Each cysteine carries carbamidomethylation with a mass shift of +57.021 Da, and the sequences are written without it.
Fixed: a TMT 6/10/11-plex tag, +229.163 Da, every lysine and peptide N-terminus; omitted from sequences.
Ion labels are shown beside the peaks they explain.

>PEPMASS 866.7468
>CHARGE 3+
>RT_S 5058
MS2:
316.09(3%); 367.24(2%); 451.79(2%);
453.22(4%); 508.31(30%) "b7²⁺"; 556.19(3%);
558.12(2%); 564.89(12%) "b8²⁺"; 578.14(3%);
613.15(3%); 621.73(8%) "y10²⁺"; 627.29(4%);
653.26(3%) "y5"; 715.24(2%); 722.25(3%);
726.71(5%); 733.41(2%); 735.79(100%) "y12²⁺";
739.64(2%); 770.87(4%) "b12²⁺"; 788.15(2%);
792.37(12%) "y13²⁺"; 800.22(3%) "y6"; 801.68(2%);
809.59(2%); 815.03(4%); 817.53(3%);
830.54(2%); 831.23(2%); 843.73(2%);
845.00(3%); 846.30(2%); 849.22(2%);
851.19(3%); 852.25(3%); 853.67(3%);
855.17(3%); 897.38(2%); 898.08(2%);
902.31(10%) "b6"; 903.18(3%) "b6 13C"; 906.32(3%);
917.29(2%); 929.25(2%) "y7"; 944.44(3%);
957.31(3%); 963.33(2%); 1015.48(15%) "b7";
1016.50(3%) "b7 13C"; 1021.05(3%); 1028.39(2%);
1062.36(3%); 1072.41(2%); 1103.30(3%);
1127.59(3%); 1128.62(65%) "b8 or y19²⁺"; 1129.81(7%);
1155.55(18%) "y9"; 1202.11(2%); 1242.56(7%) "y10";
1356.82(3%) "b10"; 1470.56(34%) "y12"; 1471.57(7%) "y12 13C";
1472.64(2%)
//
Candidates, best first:
1. LQTTDNLLPMSPEEFDEM[Oxidation]SR	0.99
Mods: oxidation on M18
Elemental formula: C107[13C]4H177N26[15N]O40S2
Precursor error: -0.2 ppm
Bond coverage: 9 of 19
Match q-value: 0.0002
From protein: Signal transducer and activator of transcription 1 (Stat1, P42225)
Position in protein: 717-736

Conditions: The sample derives from Mus musculus. Conditions of this sample: material: liver; strain: Collaborative Cross inbred strains (mixed); mixed: 10 Collaborative Cross mice of both sexes plus pooled reference channel. For digestion, trypsin was used. The fragmentation method was CID, and the measurements were made on Orbitrap Fusion Lumos. Fragments were measured at unit resolution, so match them within 0.5 m/z.